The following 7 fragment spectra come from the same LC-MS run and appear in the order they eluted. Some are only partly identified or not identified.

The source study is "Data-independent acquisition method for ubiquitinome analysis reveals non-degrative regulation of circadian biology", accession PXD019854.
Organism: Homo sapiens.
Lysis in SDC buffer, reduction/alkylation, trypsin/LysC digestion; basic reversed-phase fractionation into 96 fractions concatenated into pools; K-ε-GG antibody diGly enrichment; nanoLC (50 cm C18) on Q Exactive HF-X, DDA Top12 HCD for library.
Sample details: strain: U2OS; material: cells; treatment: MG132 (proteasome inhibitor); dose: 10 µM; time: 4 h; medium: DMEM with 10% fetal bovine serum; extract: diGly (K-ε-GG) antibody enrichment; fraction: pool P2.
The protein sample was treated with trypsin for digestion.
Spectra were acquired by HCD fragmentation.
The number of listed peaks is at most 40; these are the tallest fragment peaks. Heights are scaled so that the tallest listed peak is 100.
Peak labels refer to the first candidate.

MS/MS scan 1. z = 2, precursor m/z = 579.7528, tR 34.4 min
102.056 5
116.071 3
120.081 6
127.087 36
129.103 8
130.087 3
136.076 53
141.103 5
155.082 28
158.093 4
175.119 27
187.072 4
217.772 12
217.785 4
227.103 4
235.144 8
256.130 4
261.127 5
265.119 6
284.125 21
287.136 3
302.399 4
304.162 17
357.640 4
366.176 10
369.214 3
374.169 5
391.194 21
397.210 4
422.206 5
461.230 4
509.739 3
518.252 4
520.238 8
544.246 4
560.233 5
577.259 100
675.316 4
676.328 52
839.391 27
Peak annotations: -
Interpretation: no reliable match

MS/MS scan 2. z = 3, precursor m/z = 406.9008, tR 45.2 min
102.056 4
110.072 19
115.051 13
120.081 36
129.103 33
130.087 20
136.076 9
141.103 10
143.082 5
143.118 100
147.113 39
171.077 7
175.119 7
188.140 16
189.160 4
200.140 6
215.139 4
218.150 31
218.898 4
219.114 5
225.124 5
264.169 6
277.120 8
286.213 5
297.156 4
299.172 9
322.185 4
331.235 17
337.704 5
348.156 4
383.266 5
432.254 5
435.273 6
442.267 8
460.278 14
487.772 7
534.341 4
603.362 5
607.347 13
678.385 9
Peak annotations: -
Interpretation: unknown

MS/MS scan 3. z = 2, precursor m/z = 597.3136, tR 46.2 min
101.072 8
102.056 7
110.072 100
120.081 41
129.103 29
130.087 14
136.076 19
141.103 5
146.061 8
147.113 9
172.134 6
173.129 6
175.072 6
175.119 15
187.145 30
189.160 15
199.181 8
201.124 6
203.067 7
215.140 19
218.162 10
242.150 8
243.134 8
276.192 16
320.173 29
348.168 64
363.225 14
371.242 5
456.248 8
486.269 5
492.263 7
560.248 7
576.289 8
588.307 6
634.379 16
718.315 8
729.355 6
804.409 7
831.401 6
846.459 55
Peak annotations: -
Interpretation: none found

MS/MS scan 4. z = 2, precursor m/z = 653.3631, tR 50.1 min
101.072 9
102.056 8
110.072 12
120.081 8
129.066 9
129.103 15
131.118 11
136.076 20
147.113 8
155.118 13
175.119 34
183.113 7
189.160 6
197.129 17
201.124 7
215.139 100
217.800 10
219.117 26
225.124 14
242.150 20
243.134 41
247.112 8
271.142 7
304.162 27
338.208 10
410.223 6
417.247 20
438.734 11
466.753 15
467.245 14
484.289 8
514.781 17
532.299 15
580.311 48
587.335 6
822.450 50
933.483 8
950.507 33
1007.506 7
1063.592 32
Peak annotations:
175.119	y1
304.162	y2
417.247	y3
580.311	y4
822.450	y5
950.507	y6
1063.592	y7
532.299	y7²⁺
243.134	b2
933.483	y6-NH3
466.753	y6-H2O²⁺
225.124	b2-H2O
338.208	b3-H2O
102.056	a1
215.139	a2
242.150	int(LQ)
484.289	int(LQK(+114.04))
101.072	imm(Q)
136.076	imm(Y)
Interpretation: EILQK(+114.04)YIER [secure, 99%]
Modifications: a diglycine remnant of ubiquitin on K5
Cleavages seen: 7 of 8
Stretches of unproven order: E1-I2

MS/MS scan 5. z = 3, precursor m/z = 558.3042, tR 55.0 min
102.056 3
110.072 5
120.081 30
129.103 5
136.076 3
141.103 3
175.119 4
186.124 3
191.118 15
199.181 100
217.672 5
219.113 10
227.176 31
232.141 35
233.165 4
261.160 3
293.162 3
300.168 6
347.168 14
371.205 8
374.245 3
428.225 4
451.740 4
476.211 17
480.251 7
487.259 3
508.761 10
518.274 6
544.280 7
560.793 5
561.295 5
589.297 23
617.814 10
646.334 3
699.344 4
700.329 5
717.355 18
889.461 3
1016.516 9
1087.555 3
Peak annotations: -
Interpretation: none found

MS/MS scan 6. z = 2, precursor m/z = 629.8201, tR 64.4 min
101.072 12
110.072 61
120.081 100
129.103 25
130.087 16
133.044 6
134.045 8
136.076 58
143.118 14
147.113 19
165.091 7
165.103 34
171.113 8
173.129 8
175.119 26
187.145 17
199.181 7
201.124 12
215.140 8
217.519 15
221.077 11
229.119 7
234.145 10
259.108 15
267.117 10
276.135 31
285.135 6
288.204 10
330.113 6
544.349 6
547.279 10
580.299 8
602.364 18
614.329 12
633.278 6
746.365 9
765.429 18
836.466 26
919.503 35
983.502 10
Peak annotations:
175.119	y1
288.204	y2
602.364	y5
765.429	y6
836.466	y7
983.502	y8
276.135	b2
919.503	y8-CH4SO
547.279	y9-H2O²⁺
259.108	b2-NH3
101.072	imm(Q)
120.081	imm(F)
136.076	imm(Y)
Interpretation: FQM(+15.99)AYSNLLR [probable, 85%]
Modifications: oxidation on M3
Cleavages seen: 6 of 9
Stretches of unproven order: F1-Q2, S6-L8

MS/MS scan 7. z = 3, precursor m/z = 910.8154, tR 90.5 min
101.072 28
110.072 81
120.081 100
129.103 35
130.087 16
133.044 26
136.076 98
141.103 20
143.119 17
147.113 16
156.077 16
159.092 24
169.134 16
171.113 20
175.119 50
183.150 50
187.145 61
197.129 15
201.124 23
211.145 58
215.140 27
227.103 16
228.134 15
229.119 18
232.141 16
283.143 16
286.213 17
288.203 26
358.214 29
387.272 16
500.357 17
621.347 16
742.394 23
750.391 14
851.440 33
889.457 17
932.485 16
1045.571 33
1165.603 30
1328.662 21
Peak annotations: -
Interpretation: unassigned